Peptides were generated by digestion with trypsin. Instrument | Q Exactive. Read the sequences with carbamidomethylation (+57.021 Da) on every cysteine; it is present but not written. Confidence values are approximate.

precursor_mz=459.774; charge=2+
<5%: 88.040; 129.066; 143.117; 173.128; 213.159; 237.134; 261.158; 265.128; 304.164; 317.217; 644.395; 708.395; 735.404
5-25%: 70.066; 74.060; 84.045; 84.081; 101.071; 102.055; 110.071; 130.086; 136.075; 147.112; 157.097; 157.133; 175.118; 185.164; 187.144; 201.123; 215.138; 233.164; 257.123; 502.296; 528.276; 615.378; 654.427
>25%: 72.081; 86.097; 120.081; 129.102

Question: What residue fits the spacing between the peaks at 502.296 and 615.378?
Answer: Measured gap 113.082 versus residue mass 113.084: a match to leucine or isoleucine (L/I).

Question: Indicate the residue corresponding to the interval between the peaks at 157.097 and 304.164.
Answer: That is a gap of 147.067, so it matches phenylalanine (F) (residue mass 147.068).

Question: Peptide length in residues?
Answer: Length: 9 residues.

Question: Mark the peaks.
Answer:
86.097  imm L/I
120.081  imm F
72.081  imm V
129.102  a2
502.296  y5
147.112  y1
84.081  imm K-NH3
233.164  int. FI-CO
84.045  imm Q-NH3
101.071  imm Q
130.086  y1-NH3
157.097  b2
257.123  int. GAQ
615.378  y6
304.164  b3
261.158  int. FI
129.066  int. GA

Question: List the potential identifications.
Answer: GVFIGAQVK, 0.95

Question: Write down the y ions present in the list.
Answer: y1, y5 and y6.

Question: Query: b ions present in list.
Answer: b2 and b3.